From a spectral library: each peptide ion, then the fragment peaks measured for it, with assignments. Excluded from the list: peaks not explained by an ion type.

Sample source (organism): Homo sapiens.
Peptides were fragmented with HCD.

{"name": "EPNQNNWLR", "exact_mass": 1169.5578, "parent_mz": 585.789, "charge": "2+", "mz": [175.120, 199.109, 209.093, 243.110, 288.204, 323.137, 340.163, 451.195, 457.258, 474.285, 521.270, 588.328, 679.284, 685.344, 702.372, 813.408, 830.431, 865.365, 927.449, 944.475], "rel": [94, 9, 46, 19, 71, 44, 32, 12, 9, 50, 17, 66, 9, 17, 100, 32, 33, 10, 24, 46], "ann": ["y1+", "a2+", "b2-H2O+", "NQ internal", "y2+", "b3-H2O+", "PNQ internal", "b4-H2O+", "y3-NH3+", "y3+", "y8++", "y4+", "b6-H2O+", "y5-NH3+", "y5+", "y6-NH3+", "y6+", "b7-H2O+", "y7-NH3+", "y7+"]}
Chance of being right: 0.99

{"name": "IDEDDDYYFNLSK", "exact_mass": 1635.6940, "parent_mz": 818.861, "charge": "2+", "mz": [129.103, 136.077, 201.126, 217.084, 229.120, 234.147, 245.080, 360.105, 461.276, 608.347, 771.410, 934.473, 1049.509, 1408.596, 1523.633], "rel": [9, 22, 53, 13, 100, 31, 23, 14, 74, 89, 67, 52, 24, 19, 32], "ann": ["y1-H2O+", "immonium Y", "a2+", "DE-CO internal", "b2+", "y2+", "DE internal", "DED internal", "y4+", "y5+", "y6+", "y7+", "y8+", "y11+", "y12+"]}
Chance of being right: 0.99